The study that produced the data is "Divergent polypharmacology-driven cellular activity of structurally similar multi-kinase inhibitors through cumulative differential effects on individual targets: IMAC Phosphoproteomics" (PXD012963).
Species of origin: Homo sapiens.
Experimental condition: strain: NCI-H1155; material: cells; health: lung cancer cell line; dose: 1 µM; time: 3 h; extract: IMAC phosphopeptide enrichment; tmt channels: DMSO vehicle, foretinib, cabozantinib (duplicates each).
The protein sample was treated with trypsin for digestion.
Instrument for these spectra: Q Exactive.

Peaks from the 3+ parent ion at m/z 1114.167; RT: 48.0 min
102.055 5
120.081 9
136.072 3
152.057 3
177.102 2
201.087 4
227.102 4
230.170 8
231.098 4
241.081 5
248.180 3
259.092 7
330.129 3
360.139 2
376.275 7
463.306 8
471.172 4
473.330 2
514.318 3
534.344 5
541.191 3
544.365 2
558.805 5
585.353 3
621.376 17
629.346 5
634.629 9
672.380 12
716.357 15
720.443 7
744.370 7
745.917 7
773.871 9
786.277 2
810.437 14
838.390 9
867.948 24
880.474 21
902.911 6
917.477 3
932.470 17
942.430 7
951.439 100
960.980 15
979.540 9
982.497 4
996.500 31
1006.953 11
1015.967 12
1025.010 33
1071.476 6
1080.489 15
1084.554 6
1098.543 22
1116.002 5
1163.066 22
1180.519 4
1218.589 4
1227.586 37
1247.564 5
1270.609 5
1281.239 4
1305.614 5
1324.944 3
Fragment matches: 514.318 b3, 629.346 b4, 744.370 b5, 672.380 b8++, 745.917 b9++, 810.437 b10++, 867.948 b11++, 932.470 b12++, 960.980 b13++, 996.500 b14++, 1025.010 b15++, 1098.543 b16++, 1163.066 b17++, 1227.586 b18++, 1218.589 b18-H2O++, 1305.614 b20-H2O++, 231.098 int(ET), 241.081 int(EE-H2O), 259.092 int(EE), 330.129 int(VDD), 102.055 E immonium, 120.081 F immonium, 230.170 whole tag
Leading candidate: (+229.16)-QGVDDIEK(+229.16)FEDEGAGFEESSETGDYE - 0.99
Elemental formula: C137[13C]8H212N30[15N]2O58 | Calculated mass: 3339.4832 Da | Intensity explained: 46% | Bond coverage: 14 of 25 | Protein match: Microtubule-associated protein 1B (MAP1B, P46821) | Species: Homo sapiens | Observed mass: 3339.479 Da | Peptide ends: one end was not made by the enzyme